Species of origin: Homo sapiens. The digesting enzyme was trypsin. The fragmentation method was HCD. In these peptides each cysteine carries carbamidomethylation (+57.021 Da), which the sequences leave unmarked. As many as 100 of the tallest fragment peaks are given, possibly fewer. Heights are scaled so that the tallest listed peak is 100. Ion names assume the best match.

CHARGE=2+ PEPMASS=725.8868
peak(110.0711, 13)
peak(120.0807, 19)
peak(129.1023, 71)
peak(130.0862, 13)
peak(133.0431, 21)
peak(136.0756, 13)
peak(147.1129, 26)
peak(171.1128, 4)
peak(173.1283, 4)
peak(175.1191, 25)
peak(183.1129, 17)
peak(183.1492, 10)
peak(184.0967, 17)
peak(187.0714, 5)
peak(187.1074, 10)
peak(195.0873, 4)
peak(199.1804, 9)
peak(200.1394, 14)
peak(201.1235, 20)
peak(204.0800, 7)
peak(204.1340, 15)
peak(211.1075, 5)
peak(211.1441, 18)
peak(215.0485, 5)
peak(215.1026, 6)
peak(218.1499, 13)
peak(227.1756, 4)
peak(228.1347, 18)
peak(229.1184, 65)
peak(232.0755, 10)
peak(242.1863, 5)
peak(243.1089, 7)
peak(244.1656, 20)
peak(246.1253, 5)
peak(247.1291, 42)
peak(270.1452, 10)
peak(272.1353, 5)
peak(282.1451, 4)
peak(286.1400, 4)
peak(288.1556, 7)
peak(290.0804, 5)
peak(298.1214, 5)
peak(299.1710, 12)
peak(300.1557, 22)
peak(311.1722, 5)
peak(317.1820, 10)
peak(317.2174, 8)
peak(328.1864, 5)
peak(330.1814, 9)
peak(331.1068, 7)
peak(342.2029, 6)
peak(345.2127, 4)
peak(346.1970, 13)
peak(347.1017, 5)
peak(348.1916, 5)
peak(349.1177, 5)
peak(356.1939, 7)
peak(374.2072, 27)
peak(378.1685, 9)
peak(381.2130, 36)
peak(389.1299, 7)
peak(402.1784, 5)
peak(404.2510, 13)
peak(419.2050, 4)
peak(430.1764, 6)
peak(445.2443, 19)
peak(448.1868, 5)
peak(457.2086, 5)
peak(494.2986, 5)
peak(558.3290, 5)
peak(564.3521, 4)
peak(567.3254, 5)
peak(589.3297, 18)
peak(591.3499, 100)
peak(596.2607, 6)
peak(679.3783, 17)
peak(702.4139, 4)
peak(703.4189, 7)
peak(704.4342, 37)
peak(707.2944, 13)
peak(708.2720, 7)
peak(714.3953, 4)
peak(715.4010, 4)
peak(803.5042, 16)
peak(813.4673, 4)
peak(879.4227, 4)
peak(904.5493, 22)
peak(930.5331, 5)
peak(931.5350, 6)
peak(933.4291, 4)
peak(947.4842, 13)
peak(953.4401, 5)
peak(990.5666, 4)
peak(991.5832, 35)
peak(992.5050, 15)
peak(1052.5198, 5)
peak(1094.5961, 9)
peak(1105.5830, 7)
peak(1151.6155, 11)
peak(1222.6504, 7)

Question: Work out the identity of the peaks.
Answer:
y5+: 591.3499
y1-H2O+: 129.1023
b2+: 229.1184
y6+: 704.4342
y3+: 381.2130
y9+: 991.5832
internal PLY: 374.2072
y1+: 147.1129
b3+: 300.1557
y8+: 904.5493
Imm-C(cam): 133.0431
a2+: 201.1235
internal PLYA: 445.2443
y7+: 803.5042
y2-H2O+: 200.1394
y1-NH3+: 130.0862
Imm-Y: 136.0756
y2+: 218.1499
y10+: 1151.6155
internal STV-H2O: 270.1452
y11+: 1222.6504
internal STV: 288.1556
internal CST-H2O: 331.1068
internal LYA: 348.1916
y4+: 494.2986
internal DAC: 347.1017
b2-H2O+: 211.1075
internal CSTV: 448.1868
internal CST: 349.1177
b3-H2O+: 282.1451

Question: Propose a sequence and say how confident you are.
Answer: LDACSTVLPLYAK (prob. 99%)

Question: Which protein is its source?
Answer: Sphingosine 1-phosphate receptor 5 (S1PR5, Q9H228), residues 179 to 191.

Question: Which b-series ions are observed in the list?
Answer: b2 and b3.

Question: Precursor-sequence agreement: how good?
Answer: +3.6 ppm, based on a calculated m/z of 725.8842.

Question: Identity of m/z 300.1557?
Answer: What appears at m/z 300.1557 is b3+, namely the first 3 residues (LDA), charge 1+.